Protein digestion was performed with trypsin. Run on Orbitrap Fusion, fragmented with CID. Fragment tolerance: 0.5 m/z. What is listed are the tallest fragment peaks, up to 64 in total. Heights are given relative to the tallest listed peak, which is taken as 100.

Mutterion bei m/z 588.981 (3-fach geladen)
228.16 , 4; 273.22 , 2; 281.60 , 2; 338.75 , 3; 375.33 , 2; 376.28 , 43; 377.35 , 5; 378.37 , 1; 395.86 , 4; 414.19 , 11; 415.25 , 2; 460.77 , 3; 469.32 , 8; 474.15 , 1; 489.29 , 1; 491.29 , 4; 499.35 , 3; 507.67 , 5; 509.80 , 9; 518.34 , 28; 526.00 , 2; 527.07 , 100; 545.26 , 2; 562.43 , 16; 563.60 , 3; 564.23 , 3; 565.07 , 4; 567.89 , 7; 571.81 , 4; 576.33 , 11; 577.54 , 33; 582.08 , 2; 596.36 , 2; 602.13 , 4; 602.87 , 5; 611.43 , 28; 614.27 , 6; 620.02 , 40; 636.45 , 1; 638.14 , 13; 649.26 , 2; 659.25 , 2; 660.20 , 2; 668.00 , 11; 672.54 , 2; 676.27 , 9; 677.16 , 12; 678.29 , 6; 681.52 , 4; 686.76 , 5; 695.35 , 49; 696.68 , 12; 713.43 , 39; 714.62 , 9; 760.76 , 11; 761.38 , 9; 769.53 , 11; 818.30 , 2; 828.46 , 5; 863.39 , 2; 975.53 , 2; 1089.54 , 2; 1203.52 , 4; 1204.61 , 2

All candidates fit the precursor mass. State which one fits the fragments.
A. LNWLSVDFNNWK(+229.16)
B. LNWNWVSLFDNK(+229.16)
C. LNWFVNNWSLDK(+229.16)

LNWLSVDFNNWK(+229.16), choice A.

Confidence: 0.99
What each peak is:
mz,ion
228.16,b2
281.60,y2++
338.75,y3++
376.28,y1
377.35,y1 13C
395.86,y4++
414.19,b3
415.25,b3 13C
469.32,y5++
499.35,a4
527.07,y6++
562.43,y2
563.60,y2 13C
576.33,y7++
614.27,b5
620.02,y8++
659.25,y3-NH3
676.27,y9++ or y3
695.35,b11++
713.43,b6
714.62,b6 13C
769.53,y10++
828.46,b7
1089.54,b9
1203.52,b10
1204.61,b10 13C